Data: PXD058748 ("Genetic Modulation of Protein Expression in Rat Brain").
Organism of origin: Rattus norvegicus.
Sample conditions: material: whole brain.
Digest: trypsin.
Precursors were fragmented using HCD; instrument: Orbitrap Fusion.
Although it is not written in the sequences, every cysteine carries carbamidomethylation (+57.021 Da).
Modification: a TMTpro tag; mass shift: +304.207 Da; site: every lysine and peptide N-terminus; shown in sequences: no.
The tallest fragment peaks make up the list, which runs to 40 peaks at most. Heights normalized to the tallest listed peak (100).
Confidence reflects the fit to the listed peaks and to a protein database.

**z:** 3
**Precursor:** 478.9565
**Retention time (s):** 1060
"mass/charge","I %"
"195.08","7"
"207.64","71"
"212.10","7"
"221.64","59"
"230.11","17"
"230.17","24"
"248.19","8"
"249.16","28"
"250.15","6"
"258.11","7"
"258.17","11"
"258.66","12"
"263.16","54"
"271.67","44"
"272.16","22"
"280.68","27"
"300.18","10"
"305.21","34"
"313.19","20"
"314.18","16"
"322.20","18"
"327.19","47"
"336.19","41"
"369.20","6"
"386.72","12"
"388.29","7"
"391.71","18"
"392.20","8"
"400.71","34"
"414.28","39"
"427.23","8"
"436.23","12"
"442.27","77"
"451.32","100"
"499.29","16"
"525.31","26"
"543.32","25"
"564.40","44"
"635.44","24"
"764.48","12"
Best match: HTQEALK 0.99
Precursor mass error: -0.8 ppm
Bonds covered: 6 of 6
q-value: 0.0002
Precursor neutral mass: 1433.848 Da
Order not fixed by the main ion series: none
Explained peaks:
y(1) 451.32
y(2) 564.40
y(3) 635.44
y(4) 764.48
b(1) 442.27
b(1)^2 221.64
b(2) 543.32
b(2)^2 272.16
b(3)^2 336.19
b(4)^2 400.71
b(5)^2 436.23
b(2)-H2O 525.31
b(2)-H2O^2 263.16
b(3)-H2O^2 327.19
b(4)-H2O^2 391.71
b(4)-NH3^2 392.20
b(5)-H2O^2 427.23
a(1) 414.28
int. TQ-H2O 212.10
int. TQ 230.11
int. QE 258.11
tag ion 305.21